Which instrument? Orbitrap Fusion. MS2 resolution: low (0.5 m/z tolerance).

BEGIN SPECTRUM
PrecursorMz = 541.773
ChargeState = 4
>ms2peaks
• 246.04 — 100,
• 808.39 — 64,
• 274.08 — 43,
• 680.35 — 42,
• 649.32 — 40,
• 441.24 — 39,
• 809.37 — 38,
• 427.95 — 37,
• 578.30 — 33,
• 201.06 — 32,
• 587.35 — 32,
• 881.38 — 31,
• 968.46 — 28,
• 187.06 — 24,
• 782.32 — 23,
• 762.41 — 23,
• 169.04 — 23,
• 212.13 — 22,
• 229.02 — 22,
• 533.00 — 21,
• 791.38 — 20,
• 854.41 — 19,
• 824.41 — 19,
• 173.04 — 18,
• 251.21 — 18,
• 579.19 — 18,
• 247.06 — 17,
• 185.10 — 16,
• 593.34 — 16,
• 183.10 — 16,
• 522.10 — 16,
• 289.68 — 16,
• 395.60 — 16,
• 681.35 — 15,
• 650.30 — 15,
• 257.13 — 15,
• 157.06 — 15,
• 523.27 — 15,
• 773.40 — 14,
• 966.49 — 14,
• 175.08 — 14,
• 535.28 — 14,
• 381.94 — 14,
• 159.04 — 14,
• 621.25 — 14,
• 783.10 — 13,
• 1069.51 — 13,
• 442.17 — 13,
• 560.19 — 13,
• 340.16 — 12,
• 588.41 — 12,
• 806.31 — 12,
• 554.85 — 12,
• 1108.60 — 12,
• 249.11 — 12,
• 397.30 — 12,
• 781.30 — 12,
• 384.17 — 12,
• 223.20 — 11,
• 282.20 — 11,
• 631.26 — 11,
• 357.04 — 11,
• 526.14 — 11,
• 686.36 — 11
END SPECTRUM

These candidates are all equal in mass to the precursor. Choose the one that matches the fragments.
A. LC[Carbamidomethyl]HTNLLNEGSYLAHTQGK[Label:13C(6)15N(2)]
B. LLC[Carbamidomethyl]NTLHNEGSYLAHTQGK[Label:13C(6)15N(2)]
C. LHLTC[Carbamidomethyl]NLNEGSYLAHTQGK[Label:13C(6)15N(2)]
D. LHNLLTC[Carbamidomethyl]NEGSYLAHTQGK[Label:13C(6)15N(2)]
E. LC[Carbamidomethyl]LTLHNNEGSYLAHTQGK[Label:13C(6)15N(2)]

(E)

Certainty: 99%
Annotated peaks: y2 (212.13), a2 (246.04), b2 (274.08), y5^2+ (289.68), y3 (340.16), y7^2+ (381.94), y4 (441.24), y4 isotope (442.17), y10^2+ (535.28), y5 (578.30), y17^3+ or y6-H2O (631.26), y6 (649.32), y6 isotope (650.30), y7 (762.41), y14^2+ (782.32), a7 (824.41), b8 (966.49), y10 (1069.51)